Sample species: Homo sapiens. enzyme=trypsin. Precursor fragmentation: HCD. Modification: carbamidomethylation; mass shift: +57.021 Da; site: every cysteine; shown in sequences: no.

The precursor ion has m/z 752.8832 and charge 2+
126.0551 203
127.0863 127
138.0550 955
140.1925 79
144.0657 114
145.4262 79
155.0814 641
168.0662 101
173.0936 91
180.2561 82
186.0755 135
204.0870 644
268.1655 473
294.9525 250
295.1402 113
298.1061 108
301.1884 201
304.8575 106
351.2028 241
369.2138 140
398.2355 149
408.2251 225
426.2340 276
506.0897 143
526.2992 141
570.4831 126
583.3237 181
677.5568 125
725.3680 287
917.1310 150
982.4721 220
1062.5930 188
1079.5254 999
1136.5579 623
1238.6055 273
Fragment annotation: 127.0863 -> a2; 155.0814 -> b2; 268.1655 -> b3; 301.1884 -> y3; 351.2028 -> b4-H2O; 369.2138 -> b4; 408.2251 -> b5-H2O; 426.2340 -> b5; 526.2992 -> y5; 583.3237 -> y6; 982.4721 -> y10; 1079.5254 -> y11; 1136.5579 -> y12
Ranked matches: {"PGLTGPPGNMGPQGPK": "confident"}
Calculated monoisotopic mass: 1503.7504 Da; Intensity explained: 50%; Backbone bonds with an ion: 8 of 15; From protein: Collagen alpha-1(X) chain (COL10A1, Q03692); Position in protein: 334-349; Residues whose order the peaks leave open: P1-G2, P7-M10, P12-Q13, G14-K16